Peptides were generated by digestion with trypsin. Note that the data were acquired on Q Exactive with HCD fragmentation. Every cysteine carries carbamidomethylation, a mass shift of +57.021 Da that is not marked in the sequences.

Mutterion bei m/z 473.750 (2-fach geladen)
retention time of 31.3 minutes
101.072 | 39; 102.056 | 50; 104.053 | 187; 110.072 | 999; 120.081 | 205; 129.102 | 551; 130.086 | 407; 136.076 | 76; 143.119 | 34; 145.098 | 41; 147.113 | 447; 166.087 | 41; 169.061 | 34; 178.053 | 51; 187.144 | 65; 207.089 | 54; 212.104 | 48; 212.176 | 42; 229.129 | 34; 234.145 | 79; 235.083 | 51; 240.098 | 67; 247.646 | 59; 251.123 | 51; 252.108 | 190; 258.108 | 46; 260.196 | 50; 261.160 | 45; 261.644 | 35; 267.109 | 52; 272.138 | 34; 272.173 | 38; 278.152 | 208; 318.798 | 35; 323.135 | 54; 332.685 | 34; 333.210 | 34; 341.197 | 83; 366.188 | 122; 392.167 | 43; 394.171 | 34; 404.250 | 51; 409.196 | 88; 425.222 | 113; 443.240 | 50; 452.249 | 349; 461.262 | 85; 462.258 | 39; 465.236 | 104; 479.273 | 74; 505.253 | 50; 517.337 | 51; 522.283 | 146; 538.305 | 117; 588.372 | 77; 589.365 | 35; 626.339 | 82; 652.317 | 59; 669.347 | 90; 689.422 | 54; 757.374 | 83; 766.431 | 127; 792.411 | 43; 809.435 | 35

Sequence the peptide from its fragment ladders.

Precursor m/z 473.750 at 2+ works out to 945.485 Da neutral mass.

The y ladder begins at 19.018 (water plus a proton) and is read from the C-terminus:
y1 147.113: +128.095 = K
y2 278.152: +131.039 = M
y3 425.222: +147.070 = F
y4 538.305: +113.083 = L/I
y6 809.435: +271.130 = a gap that may be D + R (this step gives no order)
Gap between the last y ion and the whole peptide (MH+): 137.06 = H

For the b series, read from the N-terminus and start from a proton (1.007):
b2 252.108: +251.101 = a gap that may be H + N (this step gives no order)
b3 409.196: +157.088 = R(+0.98)
b4 522.283: +113.087 = L/I
b5 669.347: +147.064 = F
MH+ less water exceeds the last b ion by 259.14, corresponding to a gap that may be K + M (this step gives no order)

From b 252.108, y 809.435 and the neutral mass: 114.04 = N

The matching sequence is HNR[+0.9840]LFMK, which has a calculated mass of 945.485 Da. Telling L from I takes more than these masses.

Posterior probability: 90%
Peaks accounted for: 110.072 (immonium H); 129.102 (y1-H2O); 147.113 (y1); 130.086 (y1-NH3); 278.152 (y2); 120.081 (immonium F); 252.108 (b2); 104.053 (immonium M); 522.283 (b4); 538.305 (y4); 425.222 (y3); 465.236 (parent-NH3++); 669.347 (b5); 409.196 (b3); 652.317 (b5-NH3); 235.083 (b2-NH3); 505.253 (b4-NH3); 261.160 (int. LF); 792.411 (y6-NH3); 392.167 (b3-NH3); 809.435 (y6); 261.644 (b4++); 272.138 (int. NR[+0.9840])